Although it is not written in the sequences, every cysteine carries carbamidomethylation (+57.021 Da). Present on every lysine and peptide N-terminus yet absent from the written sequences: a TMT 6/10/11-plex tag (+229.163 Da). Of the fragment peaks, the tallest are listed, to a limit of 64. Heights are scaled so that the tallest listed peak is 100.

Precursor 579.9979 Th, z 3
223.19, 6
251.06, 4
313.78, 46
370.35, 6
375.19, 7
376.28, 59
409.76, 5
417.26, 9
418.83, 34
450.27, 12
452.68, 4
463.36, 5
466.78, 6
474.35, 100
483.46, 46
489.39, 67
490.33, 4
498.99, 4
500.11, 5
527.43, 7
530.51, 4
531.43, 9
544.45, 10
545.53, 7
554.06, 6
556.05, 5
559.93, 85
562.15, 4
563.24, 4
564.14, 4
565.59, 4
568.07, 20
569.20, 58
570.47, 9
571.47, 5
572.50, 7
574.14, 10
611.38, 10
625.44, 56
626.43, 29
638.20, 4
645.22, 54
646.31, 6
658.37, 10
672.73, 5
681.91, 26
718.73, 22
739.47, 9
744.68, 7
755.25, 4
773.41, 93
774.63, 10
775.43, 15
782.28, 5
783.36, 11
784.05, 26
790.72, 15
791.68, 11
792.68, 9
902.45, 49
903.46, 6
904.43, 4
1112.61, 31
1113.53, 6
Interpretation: EEGIDEPLHIK (0.99)
Theoretical neutral mass: 1736.9714 Da
Precursor error: +0.2 ppm
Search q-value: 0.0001
From protein: F-box/WD repeat-containing protein 7 (FBXW7, Q969H0)
Position in protein: 327-337
Residues whose order the peaks leave open: E1-I4
Fragment assignments: y3++ = 313.78, y4++ = 370.35, y1 = 376.28, y5++ = 418.83, y6++ = 483.46, y2 = 489.39, y2 13C = 490.33, precursor-H2O+++ = 574.14, b9++ = 625.44, b4 = 658.37, y4 = 739.47, b5 = 773.41, b6 = 902.45, b6 13C = 903.46, b8 = 1112.61, b8 13C = 1113.53

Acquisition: The analysed material came from Homo sapiens. Experimental condition: run type: fraction series; strain: Jurkat; material: cells; health: T-cell acute lymphoblastic leukemia cell line; time: 4 hours; tmt channels: vehicle (DMSO) x3, ALV1 1 µM, ALV2 1 µM; fraction: 10. The peptides come from proteins digested with trypsin. Acquired on Orbitrap Fusion Lumos with CID. The fragment scans are low resolution (about ±0.5 m/z).